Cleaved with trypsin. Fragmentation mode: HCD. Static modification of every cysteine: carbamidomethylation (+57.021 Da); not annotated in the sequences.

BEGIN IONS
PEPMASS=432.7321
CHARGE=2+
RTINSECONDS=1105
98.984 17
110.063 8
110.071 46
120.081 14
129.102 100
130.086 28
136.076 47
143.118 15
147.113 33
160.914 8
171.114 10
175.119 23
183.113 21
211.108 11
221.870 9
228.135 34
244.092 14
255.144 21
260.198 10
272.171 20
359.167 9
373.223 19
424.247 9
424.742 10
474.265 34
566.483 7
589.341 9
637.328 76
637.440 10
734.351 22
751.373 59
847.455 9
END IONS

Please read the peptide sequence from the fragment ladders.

Precursor (2+) at m/z 432.7321: neutral mass 863.450 Da.

In the y series, reading runs from the C-terminus and begins at water plus a proton (19.018):
y1 175.119: +156.101 = R
y2 272.171: +97.052 = P
y3 373.223: +101.052 = T
y4 474.265: +101.042 = T
y5 637.328: +163.063 = Y
y6 751.373: +114.045 = N
From the last y ion to the whole peptide (MH+): 113.08 = L/I

We match the spectrum to INYTTPR, calculated mass 863.450 Da. The ladders do not distinguish L from I.

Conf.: 0.99
Assignments: 136.076 = immonium Y, 175.119 = y1, 211.108 = b2-NH3, 228.135 = b2, 255.144 = y2-NH3, 272.171 = y2, 373.223 = y3, 474.265 = y4, 637.328 = y5, 734.351 = y6-NH3, 751.373 = y6